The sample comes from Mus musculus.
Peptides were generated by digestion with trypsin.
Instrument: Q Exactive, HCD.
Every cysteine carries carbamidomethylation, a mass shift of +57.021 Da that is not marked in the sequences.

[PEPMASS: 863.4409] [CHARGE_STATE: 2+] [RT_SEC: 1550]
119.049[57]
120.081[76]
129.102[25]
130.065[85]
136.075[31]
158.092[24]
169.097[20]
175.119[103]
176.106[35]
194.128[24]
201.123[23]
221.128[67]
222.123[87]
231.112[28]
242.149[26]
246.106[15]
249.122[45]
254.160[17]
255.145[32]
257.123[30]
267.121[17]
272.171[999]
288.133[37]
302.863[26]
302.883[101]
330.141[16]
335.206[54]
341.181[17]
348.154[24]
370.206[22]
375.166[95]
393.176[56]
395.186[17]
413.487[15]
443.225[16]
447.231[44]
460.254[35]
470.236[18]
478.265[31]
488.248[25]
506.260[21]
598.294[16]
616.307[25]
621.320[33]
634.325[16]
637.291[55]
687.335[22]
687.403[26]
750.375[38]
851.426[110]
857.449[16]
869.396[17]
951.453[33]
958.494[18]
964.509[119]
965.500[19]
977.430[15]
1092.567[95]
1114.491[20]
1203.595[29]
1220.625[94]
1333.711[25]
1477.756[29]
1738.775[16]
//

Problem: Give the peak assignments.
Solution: {"imm F": 120.081, "imm Y": 136.075, "y1-17": 158.092, "y1": 175.119, "SI internal": 201.123, "a2": 221.128, "b2-18": 231.112, "IQ internal": 242.149, "TGS internal": 246.106, "b2": 249.122, "y2-18": 254.160, "y2-17": 255.145, "QQ internal": 257.123, "y2": 272.171, "b3-18": 288.133, "IQQ internal": 370.206, "b4-18": 375.166, "b4": 393.176, "a5": 478.265, "b5-18": 488.248, "b5": 506.260, "b6-18": 616.307, "b6": 634.325, "y5": 637.291, "y6": 750.375, "y7": 851.426, "b8-18": 857.449, "b9-18": 958.494, "y8": 964.509, "y9": 1092.567, "y10-17": 1203.595, "y10": 1220.625, "y11": 1333.711, "y13": 1477.756}

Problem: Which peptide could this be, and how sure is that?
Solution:
#1 FTGSIQQLTIYSDPR (confidence 0.99)